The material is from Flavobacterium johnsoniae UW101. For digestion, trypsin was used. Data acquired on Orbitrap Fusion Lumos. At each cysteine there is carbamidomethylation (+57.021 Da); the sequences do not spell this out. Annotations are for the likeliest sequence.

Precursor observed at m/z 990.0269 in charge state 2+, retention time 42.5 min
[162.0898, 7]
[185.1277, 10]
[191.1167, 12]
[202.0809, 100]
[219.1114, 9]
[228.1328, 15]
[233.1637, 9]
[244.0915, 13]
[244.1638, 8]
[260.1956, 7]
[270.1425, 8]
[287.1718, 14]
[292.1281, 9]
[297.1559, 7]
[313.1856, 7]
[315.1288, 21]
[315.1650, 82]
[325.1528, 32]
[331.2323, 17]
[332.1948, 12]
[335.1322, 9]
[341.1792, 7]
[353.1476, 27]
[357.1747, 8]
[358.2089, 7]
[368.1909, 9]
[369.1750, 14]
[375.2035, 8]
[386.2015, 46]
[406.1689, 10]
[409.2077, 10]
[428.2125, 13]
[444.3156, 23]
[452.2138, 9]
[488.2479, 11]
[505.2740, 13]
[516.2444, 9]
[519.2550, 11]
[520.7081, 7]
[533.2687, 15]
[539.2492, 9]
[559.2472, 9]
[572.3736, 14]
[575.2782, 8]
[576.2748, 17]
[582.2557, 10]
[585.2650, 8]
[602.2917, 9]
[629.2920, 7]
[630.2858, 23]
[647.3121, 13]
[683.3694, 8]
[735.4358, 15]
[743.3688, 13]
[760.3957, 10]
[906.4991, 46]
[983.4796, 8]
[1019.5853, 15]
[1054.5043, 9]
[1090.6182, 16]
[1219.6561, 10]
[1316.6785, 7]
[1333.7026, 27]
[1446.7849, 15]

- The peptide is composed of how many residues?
  Its length is 18 residues.

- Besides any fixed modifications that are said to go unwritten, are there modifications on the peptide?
  No, there is none to report.

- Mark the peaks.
  260.1956 = y(2); 331.2323 = y(3); 444.3156 = y(4); 572.3736 = y(5); 735.4358 = y(6); 906.4991 = y(8); 1019.5853 = y(9); 1090.6182 = y(10); 1219.6561 = y(11); 1333.7026 = y(12); 1446.7849 = y(13); 202.0809 = b(2); 315.1650 = b(3); 386.2015 = b(4); 533.2687 = b(5); 760.3957 = b(7); 1316.6785 = y(12)-NH3; 297.1559 = b(3)-H2O; 368.1909 = b(4)-H2O; 369.1750 = b(4)-NH3; 516.2444 = b(5)-NH3; 743.3688 = b(7)-NH3; 287.1718 = a(3); 358.2089 = a(4); 505.2740 = a(5); 185.1277 = int. IA; 191.1167 = int. AF-CO; 219.1114 = int. AF; 228.1328 = int. NI; 244.0915 = int. NE; 292.1281 = int. YQ; 313.1856 = int. QLA; 315.1288 = int. NEA; 332.1948 = int. IAF; 335.1322 = int. GNY; 357.1747 = int. INE; 375.2035 = int. FIN; 406.1689 = int. NYQ; 428.2125 = int. INEA; 519.2550 = int. NYQL

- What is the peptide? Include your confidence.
  1. SNIAFINEAIGNYQLAIK, probability 99%

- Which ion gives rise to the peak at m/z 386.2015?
  Peak at m/z 386.2015, assigned b(4): the first 4 residues (SNIA), charge 1+.

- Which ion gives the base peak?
  The annotation at m/z 202.0809 is b(2), which stands for the first 2 residues (SN), charge 1+.

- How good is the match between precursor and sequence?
  The m/z calculates to 990.0335, so the error is -6.6 ppm.

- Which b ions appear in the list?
  b2, b3, b4, b5 and b7.